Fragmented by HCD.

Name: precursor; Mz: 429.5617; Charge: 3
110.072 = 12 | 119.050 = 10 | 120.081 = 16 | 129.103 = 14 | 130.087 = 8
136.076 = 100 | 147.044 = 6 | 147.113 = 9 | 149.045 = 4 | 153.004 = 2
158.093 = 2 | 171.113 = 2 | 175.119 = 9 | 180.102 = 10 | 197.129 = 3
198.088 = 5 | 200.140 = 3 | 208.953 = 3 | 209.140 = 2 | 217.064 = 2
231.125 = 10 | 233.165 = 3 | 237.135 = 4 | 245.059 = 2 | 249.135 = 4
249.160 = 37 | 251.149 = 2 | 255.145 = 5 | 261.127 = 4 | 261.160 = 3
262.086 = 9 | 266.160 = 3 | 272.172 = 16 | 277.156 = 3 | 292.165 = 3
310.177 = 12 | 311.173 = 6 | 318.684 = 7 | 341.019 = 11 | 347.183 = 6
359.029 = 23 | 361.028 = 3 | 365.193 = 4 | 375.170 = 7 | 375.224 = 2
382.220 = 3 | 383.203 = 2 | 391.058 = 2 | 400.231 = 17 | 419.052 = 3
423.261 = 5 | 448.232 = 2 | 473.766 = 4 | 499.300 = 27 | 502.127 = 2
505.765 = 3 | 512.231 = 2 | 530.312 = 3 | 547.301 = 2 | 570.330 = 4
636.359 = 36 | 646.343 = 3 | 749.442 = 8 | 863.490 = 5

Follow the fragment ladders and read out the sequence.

The precursor's neutral mass is 1285.663 Da, given m/z 429.5617 and charge 3+.

The y ladder begins at 19.018 (water plus a proton) and is read from the C-terminus:
y1 175.119: +156.101 = R
y2 272.172: +97.053 = P
y3 400.231: +128.059 = Q
y4 499.300: +99.069 = V
y5 636.359: +137.059 = H
y6 749.442: +113.083 = L/I
y7 863.490: +114.048 = N
Mass difference, last y ion to MH+: 423.18 = a stretch that the mass alone does not identify

From these steps alone: <423.18>NLHVQPR. Mass does not tell L from I, so L stands for either.

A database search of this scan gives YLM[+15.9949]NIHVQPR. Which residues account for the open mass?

The gap of 423.18 is YLM[+15.9949], calculated 423.183.
Calculated mass 1285.660 Da; observed 1285.663 Da.

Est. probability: 99%
Fragment ions: 136.08 (imm(Y)), 249.16 (a2+), 636.36 (y5+), 499.30 (y4+), 400.23 (y3+), 272.17 (y2+), 110.07 (imm(H)), 175.12 (y1+), 262.09 (int M[+15.9949]N), 749.44 (y6+), 375.17 (int LM[+15.9949]N), 318.68 (y5++), 863.49 (y7+), 255.15 (y2-NH3+), 261.13 (int LM[+15.9949]), 473.77 (y8-CH4SO++), 365.19 (int NIH), 237.14 (int HV), 277.16 (b2+), 382.22 (y3-H2O+), 505.77 (y8++), 383.20 (y3-NH3+), 512.23 (int M[+15.9949]NIH), 375.22 (y6++), 251.15 (int IH), 158.09 (y1-NH3+), 209.14 (int HV-CO)